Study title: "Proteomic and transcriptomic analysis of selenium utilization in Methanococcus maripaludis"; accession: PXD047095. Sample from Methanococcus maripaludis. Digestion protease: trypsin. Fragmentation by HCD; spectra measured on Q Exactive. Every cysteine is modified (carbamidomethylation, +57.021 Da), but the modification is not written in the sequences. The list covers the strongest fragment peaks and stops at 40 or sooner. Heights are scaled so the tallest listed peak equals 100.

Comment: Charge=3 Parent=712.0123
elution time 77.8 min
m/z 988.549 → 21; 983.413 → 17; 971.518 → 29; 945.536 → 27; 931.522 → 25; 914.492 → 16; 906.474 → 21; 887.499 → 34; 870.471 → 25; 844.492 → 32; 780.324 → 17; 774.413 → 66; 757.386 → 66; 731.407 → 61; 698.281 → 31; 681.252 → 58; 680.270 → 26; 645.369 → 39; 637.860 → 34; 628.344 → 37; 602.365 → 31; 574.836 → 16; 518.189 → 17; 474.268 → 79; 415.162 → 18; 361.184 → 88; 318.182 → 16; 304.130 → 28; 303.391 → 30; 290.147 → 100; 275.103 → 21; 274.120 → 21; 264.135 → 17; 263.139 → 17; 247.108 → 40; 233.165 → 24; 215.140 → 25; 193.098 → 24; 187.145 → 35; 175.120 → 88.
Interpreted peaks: 175.12 = y1 +R; 290.15 = y2 +D; 361.18 = y3 +A; 474.27 = y4 +L; 645.37 = y5 +K(carb); 774.41 = y6 +E; 887.50 = y7 +I; 988.55 = y8 +T; 698.28 = b5; 983.41 = b8 +VEG; 628.34 = y5-NH3; 757.39 = y6-NH3; 870.47 = y7-NH3; 971.52 = y8-NH3; 274.12 = b2-H2O; 275.10 = b2-NH3; 518.19 = b4-NH3; 680.27 = b5-H2O; 681.25 = b5-NH3; 780.32 = b6-NH3; 264.14 = a2; 187.15 = int TI-CO; 215.14 = int TI; 263.14 = int YV
Leading candidate: QYENYVEGYTIEK(carb)LADR 90%
PTMs: carbamylation on K13
Molecular formula: C94H140N24O33
Calculated mass: 2133.0015 Da
Mass error: +6.4 ppm
Explained intensity: 69%
Precursor neutral mass: 2133.015 Da
Order not fixed by the main ion series: Q1-Y5, V6-G8